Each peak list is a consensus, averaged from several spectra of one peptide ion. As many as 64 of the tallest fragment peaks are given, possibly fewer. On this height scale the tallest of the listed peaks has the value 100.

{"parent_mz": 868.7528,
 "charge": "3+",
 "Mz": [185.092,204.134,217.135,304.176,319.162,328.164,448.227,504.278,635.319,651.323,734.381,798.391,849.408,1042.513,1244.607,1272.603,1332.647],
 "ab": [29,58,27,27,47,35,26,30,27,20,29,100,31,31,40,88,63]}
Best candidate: FRPSYFPFTEPSAEVDVMGKN(+0.98)GK
Confidence in the match: 99%
Alternatives: n/a
Theoretical neutral mass: 2603.2366 Da
Explained intensity: 91%
Backbone bonds with an ion: 12 of 22
Taxon: Escherichia coli
Residues whose order the peaks leave open: F1-R2, P3-Y5, T9-E10, P11-V15, G19-K20, G22-K23
Peaks accounted for: 185.092 int(PS) | 204.134 y2+ | 304.176 b2+ | 319.162 y3+ | 448.227 b7++ | 504.278 y5+ | 635.319 y6+ | 651.323 b5+ | 734.381 y7+ | 798.391 b6+ | 849.408 y8+ | 1042.513 b8+ | 1244.607 a10+ | 1272.603 b10+ | 1332.647 y13+

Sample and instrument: Organism of origin: Escherichia coli. Fragmentation method: HCD.